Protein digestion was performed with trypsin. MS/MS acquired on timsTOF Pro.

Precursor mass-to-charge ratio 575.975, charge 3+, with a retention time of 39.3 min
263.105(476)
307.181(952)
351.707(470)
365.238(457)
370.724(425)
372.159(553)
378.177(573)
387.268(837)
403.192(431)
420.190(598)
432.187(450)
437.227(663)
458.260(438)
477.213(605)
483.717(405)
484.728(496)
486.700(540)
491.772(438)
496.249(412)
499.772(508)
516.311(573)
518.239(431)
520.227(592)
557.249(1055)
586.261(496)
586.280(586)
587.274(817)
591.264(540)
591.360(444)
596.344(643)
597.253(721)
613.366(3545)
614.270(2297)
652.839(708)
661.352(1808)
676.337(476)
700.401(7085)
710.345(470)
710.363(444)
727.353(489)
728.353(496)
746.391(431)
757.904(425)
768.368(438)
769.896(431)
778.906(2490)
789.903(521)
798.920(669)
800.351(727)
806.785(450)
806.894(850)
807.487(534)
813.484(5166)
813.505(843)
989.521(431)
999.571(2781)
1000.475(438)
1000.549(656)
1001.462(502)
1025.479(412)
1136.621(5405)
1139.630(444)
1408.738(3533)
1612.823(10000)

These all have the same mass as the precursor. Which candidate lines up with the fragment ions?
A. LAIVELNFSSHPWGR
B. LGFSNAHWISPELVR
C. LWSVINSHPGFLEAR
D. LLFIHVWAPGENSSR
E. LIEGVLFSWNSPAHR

Chosen: B (LGFSNAHWISPELVR). Matching b and y ions: 1 for A, 12 for B, 1 for C, 1 for D and 1 for E.

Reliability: confident, 99%
Peaks accounted for:
m/z 307.18: y_5++
m/z 387.27: y_3
m/z 420.19: internal-FSNA
m/z 437.23: internal-HWI
m/z 491.77: y_8-NH3++
m/z 516.31: y_4
m/z 596.34: y_5-NH3
m/z 613.37: y_5
m/z 652.84: y_11-NH3++
m/z 661.35: y_11++
m/z 700.40: y_6
m/z 727.35: b_7
m/z 769.90: y_13-NH3++
m/z 813.48: y_7
m/z 999.57: y_8
m/z 1136.62: y_9
m/z 1408.74: y_12
m/z 1612.82: y_14